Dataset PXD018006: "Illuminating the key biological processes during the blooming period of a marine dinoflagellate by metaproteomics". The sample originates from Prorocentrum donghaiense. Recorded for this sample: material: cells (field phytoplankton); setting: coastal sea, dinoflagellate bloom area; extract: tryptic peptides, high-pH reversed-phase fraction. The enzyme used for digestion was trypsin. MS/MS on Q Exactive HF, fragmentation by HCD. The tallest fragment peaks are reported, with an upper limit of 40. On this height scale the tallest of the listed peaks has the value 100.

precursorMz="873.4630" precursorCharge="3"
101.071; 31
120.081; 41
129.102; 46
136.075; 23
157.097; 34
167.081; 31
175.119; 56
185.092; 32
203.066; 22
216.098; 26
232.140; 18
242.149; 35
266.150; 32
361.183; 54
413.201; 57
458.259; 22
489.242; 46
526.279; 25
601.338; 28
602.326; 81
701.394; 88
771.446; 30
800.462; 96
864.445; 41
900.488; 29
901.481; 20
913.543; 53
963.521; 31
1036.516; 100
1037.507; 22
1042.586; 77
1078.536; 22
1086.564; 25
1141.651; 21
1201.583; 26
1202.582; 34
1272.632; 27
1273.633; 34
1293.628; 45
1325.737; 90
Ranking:
* KTEVFSTAVDSQPSVEIVVLQGER - 0.99
Modified residues: none
Chemical formula: C114H188N30O40
Calculated mass: 2617.3599 Da
Precursor error: +2.8 ppm
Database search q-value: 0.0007
Neutral mass: 2617.367 Da
Marked peaks: 101.071 imm(Q); 120.081 imm(F); 157.097 PS-CO internal; 167.081 PS-H2O internal; 175.119 y1; 185.092 PS internal; 203.066 DS internal; 216.098 SQ internal; 242.149 LQ internal; 361.183 y3; 413.201 PSVE internal; 458.259 b4; 489.242 y4; 602.326 y5; 701.394 y6; 800.462 y7; 864.445 b8; 913.543 y8; 963.521 b9; 1042.586 y9; 1078.536 b10; 1141.651 y10; 1293.628 b12; 1325.737 y12